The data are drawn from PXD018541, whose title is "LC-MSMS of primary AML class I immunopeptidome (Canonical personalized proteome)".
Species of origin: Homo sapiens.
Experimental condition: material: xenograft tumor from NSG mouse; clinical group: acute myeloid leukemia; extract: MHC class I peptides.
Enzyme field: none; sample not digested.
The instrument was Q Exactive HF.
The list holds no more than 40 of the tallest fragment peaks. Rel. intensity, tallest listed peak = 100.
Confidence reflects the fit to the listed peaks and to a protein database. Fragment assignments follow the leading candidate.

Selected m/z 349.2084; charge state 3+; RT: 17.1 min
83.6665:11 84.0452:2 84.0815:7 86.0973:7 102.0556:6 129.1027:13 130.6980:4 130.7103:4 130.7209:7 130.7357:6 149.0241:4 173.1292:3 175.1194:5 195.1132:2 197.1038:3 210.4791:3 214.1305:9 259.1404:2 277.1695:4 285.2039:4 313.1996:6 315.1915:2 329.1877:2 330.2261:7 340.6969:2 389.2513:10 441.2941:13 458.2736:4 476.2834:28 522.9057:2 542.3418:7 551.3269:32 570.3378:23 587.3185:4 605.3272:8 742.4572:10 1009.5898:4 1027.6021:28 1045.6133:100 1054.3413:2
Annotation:
175.1194	y1 +R
389.2513	y3 +IT
476.2834	y4 +S
605.3272	y5 +E
214.1305	b2 +GR
313.1996	b3 +V
441.2941	b4 +K
570.3378	b5 +E
329.1877	b6^2 +S
259.1404	y2-NH3
458.2736	y4-H2O
587.3185	y5-H2O
197.1038	b2-NH3
285.2039	a3
542.3418	a5
1045.6133	prec
84.0452	imm E-H2O
84.0815	imm K-NH3
86.0973	imm L/I
102.0556	imm E
Top candidate: GRVKESITR
Match confidence: 0.99
Modifications: none; Molecular formula: C43H80N16O14; Theoretical neutral mass: 1044.6040 Da; Precursor mass error: -0.6 ppm; Measured neutral mass: 1044.603 Da